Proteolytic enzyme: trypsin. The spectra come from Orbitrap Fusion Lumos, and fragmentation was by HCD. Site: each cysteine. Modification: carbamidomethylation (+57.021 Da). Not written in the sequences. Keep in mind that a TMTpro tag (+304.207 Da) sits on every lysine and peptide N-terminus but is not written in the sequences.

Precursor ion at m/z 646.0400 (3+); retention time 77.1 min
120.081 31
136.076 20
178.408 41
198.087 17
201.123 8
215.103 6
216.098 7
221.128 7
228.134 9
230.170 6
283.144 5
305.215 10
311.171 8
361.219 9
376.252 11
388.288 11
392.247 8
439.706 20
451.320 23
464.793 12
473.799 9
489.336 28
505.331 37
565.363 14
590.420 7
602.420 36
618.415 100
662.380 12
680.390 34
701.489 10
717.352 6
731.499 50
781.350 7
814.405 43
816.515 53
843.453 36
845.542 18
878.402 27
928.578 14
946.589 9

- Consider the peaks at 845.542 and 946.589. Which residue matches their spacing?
  Gap of 101.047 observed, consistent with residue mass 101.048 for threonine (T).

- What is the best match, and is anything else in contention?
  SLIINTFYS[Formyl]NK
Probability: 0.90

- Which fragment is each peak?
  - y(1), 451.32
- y(2), 565.36
- y(3), 680.39
- y(4), 843.45
- b(1), 392.25
- b(2), 505.33
- b(3), 618.42
- b(4), 731.50
- b(5), 845.54
- b(6), 946.59
- y(3)-H2O, 662.38
- b(6)-H2O, 928.58
- a(3), 590.42
- internal NT-H2O, 198.09
- internal NT, 216.10
- internal IN, 228.13
- F immonium, 120.08
- Y immonium, 136.08
- whole tag, 305.22

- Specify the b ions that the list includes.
  b1, b2, b3, b4, b5 and b6.

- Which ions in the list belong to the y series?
  y1, y2, y3 and y4.